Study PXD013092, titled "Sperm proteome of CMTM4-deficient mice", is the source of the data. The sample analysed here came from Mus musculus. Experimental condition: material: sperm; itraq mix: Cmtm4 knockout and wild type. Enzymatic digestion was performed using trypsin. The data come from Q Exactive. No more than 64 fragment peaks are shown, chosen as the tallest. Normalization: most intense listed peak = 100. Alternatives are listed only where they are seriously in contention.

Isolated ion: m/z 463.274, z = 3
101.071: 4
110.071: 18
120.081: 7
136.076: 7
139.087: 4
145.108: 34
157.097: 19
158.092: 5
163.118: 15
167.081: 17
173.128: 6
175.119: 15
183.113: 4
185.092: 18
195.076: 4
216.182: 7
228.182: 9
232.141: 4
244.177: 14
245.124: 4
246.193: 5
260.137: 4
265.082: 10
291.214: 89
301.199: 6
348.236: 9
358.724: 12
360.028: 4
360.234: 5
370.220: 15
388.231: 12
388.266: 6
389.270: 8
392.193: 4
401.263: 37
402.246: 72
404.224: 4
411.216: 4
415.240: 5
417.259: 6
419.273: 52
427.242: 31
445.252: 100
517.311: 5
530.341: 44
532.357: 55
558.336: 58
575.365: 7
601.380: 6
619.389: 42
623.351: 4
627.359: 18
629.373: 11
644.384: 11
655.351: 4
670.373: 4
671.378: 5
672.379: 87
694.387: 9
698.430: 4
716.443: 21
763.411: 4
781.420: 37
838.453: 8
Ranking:
1. [iTRAQ4plex]-VGSGLNPSIQK[iTRAQ4plex] - secure, 99%
Theoretical neutral mass: 1386.8074 Da; Share of listed intensity explained: 77%; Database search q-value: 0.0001; Observed mass: 1386.800 Da
Annotation: 101.071: imm(Q), 145.108: tag ion, 157.097: internal PS-CO, 167.081: internal PS-H2O, 185.092: internal PS, 216.182: a1, 244.177: b1, 291.214: y1, 301.199: b2, 358.724: y5++, 360.234: a3, 370.220: b3-H2O, 388.231: b3, 401.263: y2-H2O, 402.246: y2-NH3, 417.259: a4, 419.273: y2, 427.242: b4-H2O, 445.252: b4, 530.341: a5, 532.357: y3, 558.336: b5, 601.380: y4-H2O, 619.389: y4, 644.384: a6, 655.351: b6-NH3, 672.379: b6, 698.430: y5-H2O, 716.443: y5, 838.453: b8-H2O